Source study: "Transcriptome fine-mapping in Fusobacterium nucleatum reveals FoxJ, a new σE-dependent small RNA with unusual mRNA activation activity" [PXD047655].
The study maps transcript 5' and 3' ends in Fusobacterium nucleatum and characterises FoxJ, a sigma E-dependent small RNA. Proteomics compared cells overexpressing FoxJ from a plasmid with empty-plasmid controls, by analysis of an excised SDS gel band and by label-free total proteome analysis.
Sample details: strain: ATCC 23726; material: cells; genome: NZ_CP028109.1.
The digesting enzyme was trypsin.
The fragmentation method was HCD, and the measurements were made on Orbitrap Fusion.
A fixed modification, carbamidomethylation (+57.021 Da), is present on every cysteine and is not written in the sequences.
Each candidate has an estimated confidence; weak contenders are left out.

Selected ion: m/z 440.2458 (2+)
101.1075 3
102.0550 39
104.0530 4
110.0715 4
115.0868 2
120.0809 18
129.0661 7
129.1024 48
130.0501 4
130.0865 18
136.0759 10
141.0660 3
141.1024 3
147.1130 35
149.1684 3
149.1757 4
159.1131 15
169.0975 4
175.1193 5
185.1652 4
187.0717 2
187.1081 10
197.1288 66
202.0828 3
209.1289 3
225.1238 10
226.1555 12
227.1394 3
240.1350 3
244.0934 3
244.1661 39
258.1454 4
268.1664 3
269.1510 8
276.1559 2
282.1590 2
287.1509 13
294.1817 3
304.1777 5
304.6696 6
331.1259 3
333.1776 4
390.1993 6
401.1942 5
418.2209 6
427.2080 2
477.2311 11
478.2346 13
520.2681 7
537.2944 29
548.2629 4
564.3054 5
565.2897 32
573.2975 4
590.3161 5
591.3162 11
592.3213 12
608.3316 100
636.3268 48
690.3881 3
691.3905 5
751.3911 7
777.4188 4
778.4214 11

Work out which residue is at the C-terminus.
The residue is lysine (K).

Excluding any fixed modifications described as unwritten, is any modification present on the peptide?
Nope.

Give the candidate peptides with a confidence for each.
FRGGFAPK (confidence 99%)

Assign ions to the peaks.
147.1130  y1
244.1661  y2
304.1777  b2
418.2209  b4
565.2897  b5
636.3268  b6
129.1024  y1-H2O
130.0865  y1-NH3
226.1555  y2-H2O
227.1394  y2-NH3
287.1509  b2-NH3
401.1942  b4-NH3
548.2629  b5-NH3
537.2944  a5
608.3316  a6
101.1075  K immonium
120.0809  F immonium

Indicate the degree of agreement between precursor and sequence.
By calculation the m/z is 440.2454, which means an error of +0.9 ppm.

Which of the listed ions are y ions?
y1 and y2.

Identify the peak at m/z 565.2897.
Ion: b5. m/z: 565.2897. Corresponds to the first 5 residues (FRGGF), charge 1+.